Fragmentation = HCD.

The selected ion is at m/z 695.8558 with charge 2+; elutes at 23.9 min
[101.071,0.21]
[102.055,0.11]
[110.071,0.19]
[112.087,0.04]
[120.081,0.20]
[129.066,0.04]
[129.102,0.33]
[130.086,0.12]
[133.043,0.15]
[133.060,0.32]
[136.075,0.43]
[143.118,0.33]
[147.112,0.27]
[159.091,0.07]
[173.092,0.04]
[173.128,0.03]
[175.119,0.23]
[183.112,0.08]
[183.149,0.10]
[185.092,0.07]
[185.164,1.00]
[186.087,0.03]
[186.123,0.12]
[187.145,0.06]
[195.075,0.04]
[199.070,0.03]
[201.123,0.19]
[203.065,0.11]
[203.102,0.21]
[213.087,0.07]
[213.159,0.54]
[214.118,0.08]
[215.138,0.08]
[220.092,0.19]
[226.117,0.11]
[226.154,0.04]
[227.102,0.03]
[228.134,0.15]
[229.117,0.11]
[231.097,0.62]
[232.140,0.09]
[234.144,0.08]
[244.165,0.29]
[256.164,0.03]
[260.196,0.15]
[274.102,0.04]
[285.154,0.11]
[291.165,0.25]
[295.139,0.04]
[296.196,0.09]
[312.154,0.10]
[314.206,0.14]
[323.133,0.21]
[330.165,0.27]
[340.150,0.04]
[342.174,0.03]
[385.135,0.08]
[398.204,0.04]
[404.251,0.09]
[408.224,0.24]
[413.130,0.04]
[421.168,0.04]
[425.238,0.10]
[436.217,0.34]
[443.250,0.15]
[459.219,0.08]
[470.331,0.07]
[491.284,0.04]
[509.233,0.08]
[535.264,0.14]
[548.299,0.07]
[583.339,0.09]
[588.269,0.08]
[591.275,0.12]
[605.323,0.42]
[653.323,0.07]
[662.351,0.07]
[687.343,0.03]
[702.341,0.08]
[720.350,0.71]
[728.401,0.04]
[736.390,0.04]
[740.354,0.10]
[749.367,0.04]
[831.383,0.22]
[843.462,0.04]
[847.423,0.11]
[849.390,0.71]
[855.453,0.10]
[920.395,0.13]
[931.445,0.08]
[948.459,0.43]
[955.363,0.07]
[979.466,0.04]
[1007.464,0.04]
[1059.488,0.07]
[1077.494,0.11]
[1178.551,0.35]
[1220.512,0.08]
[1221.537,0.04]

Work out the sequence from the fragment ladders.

Precursor m/z = 695.8558, charge = 2+, neutral mass = 1389.697 Da.

The y ladder begins at 19.018 (water plus a proton) and is read from the C-terminus:
y1 147.112: +128.094 = K
y2 234.144: +87.032 = S
y3 291.165: +57.021 = G
y4 404.251: +113.086 = L/I
y5 491.284: +87.033 = S
y6 548.299: +57.015 = G
y7 605.323: +57.024 = G
y8 720.350: +115.027 = a mass that would fit D
y9 849.390: +129.040 = E
y10 948.459: +99.069 = V
y11 1077.494: +129.035 = E
y12 1178.551: +101.057 = T
Mass difference, last y ion to MH+: 212.15 = a gap, perhaps L/I + V

The b series is read from the N-terminus and starts from a proton (1.007):
b2 213.159: +212.152 = a gap, perhaps L/I + V
b3 314.206: +101.047 = T
b4 443.250: +129.044 = E

These singly charged ions give only part of the sequence: <212.152>TEVE<115.027>GGSLGSK. Mass does not tell L from I, so L stands for either.

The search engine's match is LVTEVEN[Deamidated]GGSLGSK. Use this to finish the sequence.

Gap 212.152 -> LV (212.152)
Gap 115.027 -> N[Deamidated] (115.027)
The peptide's calculated mass is 1389.699 Da.

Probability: 99%
Matched peaks:
102.055 → imm(E)
129.102 → y1-H2O
130.086 → y1-NH3
147.112 → y1
173.128 → internal VT-CO
183.112 → internal VT-H2O
185.164 → a2
201.123 → internal VT
203.102 → internal TE-CO
213.087 → internal TE-H2O
213.159 → b2
229.117 → internal EV
231.097 → internal TE
234.144 → y2
291.165 → y3
296.196 → b3-H2O
312.154 → internal VTE-H2O
314.206 → b3
330.165 → internal VTE
404.251 → y4
425.238 → b4-H2O
443.250 → b4
491.284 → y5
548.299 → y6
605.323 → y7
687.343 → precursor-NH3(2+)
702.341 → y8-H2O
720.350 → y8
831.383 → y9-H2O
849.390 → y9
948.459 → y10
1059.488 → y11-H2O
1077.494 → y11
1178.551 → y12